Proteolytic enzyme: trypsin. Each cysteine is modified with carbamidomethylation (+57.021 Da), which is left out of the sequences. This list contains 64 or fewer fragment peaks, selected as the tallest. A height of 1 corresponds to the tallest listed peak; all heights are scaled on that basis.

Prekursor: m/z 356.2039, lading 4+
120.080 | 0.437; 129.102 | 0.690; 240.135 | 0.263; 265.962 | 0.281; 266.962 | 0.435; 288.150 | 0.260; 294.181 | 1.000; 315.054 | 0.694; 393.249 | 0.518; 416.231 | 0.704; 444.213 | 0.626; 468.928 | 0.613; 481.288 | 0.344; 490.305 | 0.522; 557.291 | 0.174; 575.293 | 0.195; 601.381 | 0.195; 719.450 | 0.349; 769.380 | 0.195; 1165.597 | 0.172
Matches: {"QKGFGGQTKPVFK": "strong, 90%"}
Chemical formula: C66H104N18O17
Mass error: +2.7 ppm
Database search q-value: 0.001
Stretches of unproven order: Q1-G6, T8-K9, F12-K13
Assigned peaks: y2 (294.181) | y3 (393.249) | y4 (490.305) | y6 (719.450) | b6 (575.293) | b6++ (288.150) | y1-H2O (129.102) | b2-NH3 (240.135) | b2-H2O++ (120.080)